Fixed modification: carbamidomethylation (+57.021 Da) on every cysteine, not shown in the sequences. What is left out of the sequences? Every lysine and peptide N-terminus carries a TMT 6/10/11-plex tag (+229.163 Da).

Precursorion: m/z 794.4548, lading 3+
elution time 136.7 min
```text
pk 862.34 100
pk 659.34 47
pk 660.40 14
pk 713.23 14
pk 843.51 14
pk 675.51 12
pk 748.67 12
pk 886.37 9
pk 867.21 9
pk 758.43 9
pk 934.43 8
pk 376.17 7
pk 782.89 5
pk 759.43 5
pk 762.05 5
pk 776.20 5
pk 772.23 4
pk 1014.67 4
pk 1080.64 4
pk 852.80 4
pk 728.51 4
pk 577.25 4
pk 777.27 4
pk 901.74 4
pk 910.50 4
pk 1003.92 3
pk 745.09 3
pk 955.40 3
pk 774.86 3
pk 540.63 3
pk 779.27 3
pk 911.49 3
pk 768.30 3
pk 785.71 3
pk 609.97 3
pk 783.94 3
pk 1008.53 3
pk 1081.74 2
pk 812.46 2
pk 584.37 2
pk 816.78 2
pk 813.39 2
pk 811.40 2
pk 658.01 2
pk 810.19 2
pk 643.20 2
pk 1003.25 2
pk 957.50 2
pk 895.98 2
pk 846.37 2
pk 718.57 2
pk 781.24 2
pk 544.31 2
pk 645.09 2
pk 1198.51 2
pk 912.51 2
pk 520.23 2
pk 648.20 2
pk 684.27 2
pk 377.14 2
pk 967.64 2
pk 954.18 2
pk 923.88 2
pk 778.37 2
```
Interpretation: AFYSIVGLSSLGAQVPDAK
Reliability: 0.99
Could also be: none found
Backbone bonds with an ion: 10 of 18 | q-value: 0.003 | Protein match: Dolichyl-diphosphooligosaccharide--protein glycosyltransferase subunit 2 (RPN2, P04844) | Specificity: one end was not made by the enzyme | Stretches of unproven order: A1-I5, G7-L8, S10-L11, P16-A18
Annotated peaks:
```text
pk 862.34 100 "b15^2"
pk 659.34 47 "y4"
pk 660.40 14 "y4 iso1"
pk 713.23 14 "b12^2"
pk 843.51 14 "unassigned"
pk 675.51 12 "b11-H2O^2"
pk 748.67 12 "b13^2"
pk 886.37 9 "y6 or y16^2"
pk 867.21 9 "unassigned"
pk 758.43 9 "y5"
pk 934.43 8 "unassigned"
pk 376.17 7 "y1"
pk 782.89 5 "unassigned"
pk 759.43 5 "y5 iso1"
pk 762.05 5 "unassigned"
pk 776.20 5 "unassigned"
pk 772.23 4 "unassigned"
pk 1014.67 4 "y8"
pk 1080.64 4 "b8"
pk 852.80 4 "unassigned"
pk 728.51 4 "unassigned"
pk 577.25 4 "unassigned"
pk 777.27 4 "unassigned"
pk 901.74 4 "unassigned"
pk 910.50 4 "b6"
pk 1003.92 3 "unassigned"
pk 745.09 3 "unassigned"
pk 955.40 3 "unassigned"
pk 774.86 3 "unassigned"
pk 540.63 3 "unassigned"
pk 779.27 3 "unassigned"
pk 911.49 3 "unassigned"
pk 768.30 3 "unassigned"
pk 785.71 3 "unassigned"
pk 609.97 3 "unassigned"
pk 783.94 3 "unassigned"
pk 1008.53 3 "unassigned"
pk 1081.74 2 "b8 iso1"
pk 812.46 2 "b14^2"
pk 584.37 2 "b9^2"
pk 816.78 2 "unassigned"
pk 813.39 2 "unassigned"
pk 811.40 2 "b5"
pk 658.01 2 "unassigned"
pk 810.19 2 "unassigned"
pk 643.20 2 "unassigned"
pk 1003.25 2 "unassigned"
pk 957.50 2 "y7"
pk 895.98 2 "unassigned"
pk 846.37 2 "unassigned"
pk 718.57 2 "unassigned"
pk 781.24 2 "unassigned"
pk 544.31 2 "unassigned"
pk 645.09 2 "unassigned"
pk 1198.51 2 "unassigned"
pk 912.51 2 "unassigned"
pk 520.23 2 "unassigned"
pk 648.20 2 "unassigned"
pk 684.27 2 "unassigned"
pk 377.14 2 "y1 iso1"
pk 967.64 2 "unassigned"
pk 954.18 2 "unassigned"
pk 923.88 2 "unassigned"
pk 778.37 2 "unassigned"
```

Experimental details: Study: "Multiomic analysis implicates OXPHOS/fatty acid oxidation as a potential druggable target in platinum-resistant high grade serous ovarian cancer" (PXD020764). Organism of origin: Homo sapiens. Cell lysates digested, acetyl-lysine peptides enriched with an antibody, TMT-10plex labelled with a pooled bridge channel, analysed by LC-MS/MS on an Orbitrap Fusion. Sample conditions: material: cells; health: high grade serous ovarian cancer; extract: acetyl-lysine peptide enrichment (acetylome); multiplexed conditions: cell line pairs (platinum-sensitive and resistant), carboplatin 8 h, 24 h or vehicle, plus bridge channel. Proteins were proteolysed with trypsin. Measured on Orbitrap Fusion (CID). Fragment m/z values are accurate only to about 0.5.